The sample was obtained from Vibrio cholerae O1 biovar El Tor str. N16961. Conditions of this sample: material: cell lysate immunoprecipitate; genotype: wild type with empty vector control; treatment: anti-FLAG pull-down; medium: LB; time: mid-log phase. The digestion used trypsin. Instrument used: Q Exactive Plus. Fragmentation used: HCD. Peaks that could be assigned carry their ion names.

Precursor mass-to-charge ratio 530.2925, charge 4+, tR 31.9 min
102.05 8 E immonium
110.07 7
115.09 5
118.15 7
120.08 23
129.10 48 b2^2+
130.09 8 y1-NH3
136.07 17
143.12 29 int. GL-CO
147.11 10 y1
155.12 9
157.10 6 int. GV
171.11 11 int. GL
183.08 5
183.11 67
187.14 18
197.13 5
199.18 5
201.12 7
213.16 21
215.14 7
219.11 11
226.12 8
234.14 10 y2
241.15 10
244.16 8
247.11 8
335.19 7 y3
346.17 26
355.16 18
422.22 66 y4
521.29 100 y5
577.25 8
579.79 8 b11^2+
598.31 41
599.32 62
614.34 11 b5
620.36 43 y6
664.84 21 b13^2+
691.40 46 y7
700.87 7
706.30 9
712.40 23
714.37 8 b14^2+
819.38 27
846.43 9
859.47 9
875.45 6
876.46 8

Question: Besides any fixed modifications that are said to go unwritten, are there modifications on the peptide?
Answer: Reportable modification: yes; oxidation on M9.

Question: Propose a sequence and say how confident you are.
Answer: KKDELPSVM(ox)GGLGVAVVSTSK (99%)

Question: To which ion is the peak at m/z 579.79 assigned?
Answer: The peak at m/z 579.79 is b11^2+: the first 11 residues (KKDELPSVMGG), charge 2+.

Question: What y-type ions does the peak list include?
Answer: y1, y2, y3, y4, y5, y6 and y7.

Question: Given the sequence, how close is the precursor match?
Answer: The theoretical value, m/z 530.2923, yields a relative error of +0.3 ppm.